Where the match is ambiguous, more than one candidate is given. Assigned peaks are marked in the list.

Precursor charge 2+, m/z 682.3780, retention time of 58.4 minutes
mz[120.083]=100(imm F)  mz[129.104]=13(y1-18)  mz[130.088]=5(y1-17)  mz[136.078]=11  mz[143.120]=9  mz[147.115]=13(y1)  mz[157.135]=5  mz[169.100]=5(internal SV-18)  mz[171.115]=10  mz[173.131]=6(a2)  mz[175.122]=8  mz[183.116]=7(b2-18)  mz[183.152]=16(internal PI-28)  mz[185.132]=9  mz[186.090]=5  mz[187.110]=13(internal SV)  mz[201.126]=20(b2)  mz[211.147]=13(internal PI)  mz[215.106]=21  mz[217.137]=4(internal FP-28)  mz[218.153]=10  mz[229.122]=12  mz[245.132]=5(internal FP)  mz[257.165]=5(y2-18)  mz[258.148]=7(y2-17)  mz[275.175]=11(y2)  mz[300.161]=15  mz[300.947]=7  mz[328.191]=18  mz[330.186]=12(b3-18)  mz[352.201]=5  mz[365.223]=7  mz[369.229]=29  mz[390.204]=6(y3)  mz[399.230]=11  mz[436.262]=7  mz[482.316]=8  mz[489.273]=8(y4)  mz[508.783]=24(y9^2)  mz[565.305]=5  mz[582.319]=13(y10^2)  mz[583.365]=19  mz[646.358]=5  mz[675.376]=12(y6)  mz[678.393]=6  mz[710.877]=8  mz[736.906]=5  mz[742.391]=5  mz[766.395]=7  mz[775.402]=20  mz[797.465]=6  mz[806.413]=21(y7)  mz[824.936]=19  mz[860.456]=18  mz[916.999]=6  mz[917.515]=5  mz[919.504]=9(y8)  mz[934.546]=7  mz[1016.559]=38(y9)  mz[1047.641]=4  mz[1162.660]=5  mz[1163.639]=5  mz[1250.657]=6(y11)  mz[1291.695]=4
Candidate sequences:
1. ISFPIMSVVDQK [0.99]
Modifications: none; Calculated mass: 1362.7217 Da; Precursor error: +14.5 ppm; Explained intensity: 52%; Measured neutral mass: 1362.741 Da
Apparently also in the isolation window: VDLAVEEEDIQKLEAFAK, charge 3, m/z 683.03; its peaks: 215.106 [b2]; 218.153 [y2]; 328.191 [b3]; 365.223 [y3]; 399.230 [b4]; 436.262 [y4]; 565.305 [y5]; 678.393 [y6]; 934.546 [y8]; 1047.641 [y9]; 1162.660 [y10]

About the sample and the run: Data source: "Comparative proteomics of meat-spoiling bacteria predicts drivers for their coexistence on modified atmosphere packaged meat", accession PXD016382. Sample conditions: material: bacterial cells; medium: meat simulation medium; time: exponential growth phase. Digestion: trypsin. Spectra from Q Exactive HF-X, fragmentation method HCD.